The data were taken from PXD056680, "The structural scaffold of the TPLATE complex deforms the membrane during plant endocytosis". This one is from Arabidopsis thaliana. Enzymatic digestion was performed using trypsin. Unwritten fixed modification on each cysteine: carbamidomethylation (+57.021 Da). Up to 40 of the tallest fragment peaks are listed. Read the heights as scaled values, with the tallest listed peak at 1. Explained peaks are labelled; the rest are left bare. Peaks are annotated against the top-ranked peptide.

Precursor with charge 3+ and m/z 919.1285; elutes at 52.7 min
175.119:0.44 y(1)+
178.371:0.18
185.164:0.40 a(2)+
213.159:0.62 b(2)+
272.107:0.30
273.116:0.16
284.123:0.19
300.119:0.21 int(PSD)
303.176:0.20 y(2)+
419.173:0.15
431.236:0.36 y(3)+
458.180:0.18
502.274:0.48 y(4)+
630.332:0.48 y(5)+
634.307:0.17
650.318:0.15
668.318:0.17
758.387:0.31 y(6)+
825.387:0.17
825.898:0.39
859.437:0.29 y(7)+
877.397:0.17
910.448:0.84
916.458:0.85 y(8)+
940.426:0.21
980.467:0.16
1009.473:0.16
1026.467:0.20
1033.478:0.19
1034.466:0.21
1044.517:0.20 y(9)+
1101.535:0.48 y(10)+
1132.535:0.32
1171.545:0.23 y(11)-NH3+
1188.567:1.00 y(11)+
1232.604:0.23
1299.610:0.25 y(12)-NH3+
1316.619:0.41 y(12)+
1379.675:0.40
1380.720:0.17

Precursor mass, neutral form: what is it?
Applying (m/z − 1.00728) × 3 yields 2754.364 Da.

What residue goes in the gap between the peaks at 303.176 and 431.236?
The gap comes to 128.060. The residue that fits is glutamine (Q), residue mass 128.059.

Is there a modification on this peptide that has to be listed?
No, nothing to report.

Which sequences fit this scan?
LVAPSDTGPLSNSSLQSGQGTQQAQQR, probability 0.99

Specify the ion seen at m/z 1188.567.
For m/z 1188.567, the assignment is y(11)+: the last 11 residues (SGQGTQQAQQR), charge 1+.

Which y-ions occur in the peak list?
y1, y2, y3, y4, y5, y6, y7, y8, y9, y10, y11 and y12.